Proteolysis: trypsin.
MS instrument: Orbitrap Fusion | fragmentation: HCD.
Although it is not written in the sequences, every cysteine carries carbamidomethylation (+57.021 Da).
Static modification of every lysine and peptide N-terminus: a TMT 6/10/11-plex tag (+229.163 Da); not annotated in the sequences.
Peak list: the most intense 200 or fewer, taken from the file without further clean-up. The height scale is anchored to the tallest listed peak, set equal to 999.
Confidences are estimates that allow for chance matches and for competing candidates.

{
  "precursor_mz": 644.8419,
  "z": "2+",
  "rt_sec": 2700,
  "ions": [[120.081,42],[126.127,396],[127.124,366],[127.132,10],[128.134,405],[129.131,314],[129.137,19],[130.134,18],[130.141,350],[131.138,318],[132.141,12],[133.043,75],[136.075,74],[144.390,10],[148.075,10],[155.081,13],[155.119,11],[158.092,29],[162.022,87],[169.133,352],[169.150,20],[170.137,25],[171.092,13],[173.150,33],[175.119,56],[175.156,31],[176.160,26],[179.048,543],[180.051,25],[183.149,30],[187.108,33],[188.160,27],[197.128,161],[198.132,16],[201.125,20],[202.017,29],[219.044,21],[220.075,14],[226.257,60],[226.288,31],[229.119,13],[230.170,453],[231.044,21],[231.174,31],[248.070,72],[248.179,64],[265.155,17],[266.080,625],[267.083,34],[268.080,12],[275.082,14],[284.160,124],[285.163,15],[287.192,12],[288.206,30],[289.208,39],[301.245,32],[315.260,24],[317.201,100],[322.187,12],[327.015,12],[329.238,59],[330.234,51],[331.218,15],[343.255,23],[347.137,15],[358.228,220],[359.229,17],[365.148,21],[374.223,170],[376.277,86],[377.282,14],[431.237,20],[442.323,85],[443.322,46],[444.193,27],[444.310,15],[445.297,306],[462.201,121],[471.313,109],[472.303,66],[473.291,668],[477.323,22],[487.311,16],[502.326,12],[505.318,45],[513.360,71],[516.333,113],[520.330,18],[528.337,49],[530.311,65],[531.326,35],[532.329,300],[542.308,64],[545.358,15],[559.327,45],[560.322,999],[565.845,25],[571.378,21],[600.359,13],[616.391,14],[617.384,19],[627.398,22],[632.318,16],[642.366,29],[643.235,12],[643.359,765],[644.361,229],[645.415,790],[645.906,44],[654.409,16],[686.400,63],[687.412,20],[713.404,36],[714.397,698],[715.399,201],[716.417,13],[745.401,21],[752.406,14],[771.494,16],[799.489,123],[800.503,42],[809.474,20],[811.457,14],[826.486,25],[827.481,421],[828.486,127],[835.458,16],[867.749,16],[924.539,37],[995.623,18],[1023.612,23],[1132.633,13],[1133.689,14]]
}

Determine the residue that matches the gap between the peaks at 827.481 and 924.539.
The distance between the peaks is 97.058, which fits the residue mass of proline (P), 97.053.

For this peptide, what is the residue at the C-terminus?
The residue is cysteine (C).

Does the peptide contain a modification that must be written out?
No modifications to list.

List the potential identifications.
QIGDALPVSC
Posterior probability: 0.99

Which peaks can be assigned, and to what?
mz,ion
714.397,b5
266.080,y2
179.048,y1
230.170,tag ion
827.481,b6
128.134,tag reporter
126.127,tag reporter
127.124,tag reporter
130.141,tag reporter
131.138,tag reporter
129.131,tag reporter
358.228,b1
715.399,b5 13C
828.486,b6 13C
284.160,PVS internal
799.489,a6
462.201,y4
471.313,b2
133.043,imm C(cam)
248.070,y2-H2O
686.400,a5
330.234,a1
528.337,b3
924.539,b7
267.083,y2 13C
231.174,tag ion 13C
444.193,y4-H2O
180.051,y1 13C
1023.612,b8
365.148,y3
809.474,b6-H2O
129.137,tag reporter
130.134,tag reporter
359.229,b1 13C
347.137,y3-H2O
285.163,PVS internal 13C
132.141,tag reporter 13C
127.132,tag reporter

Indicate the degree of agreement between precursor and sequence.
The computed m/z is 644.8421; the error is therefore -0.3 ppm.

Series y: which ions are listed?
y1, y2, y3 and y4.

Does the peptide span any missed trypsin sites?
No missed sites.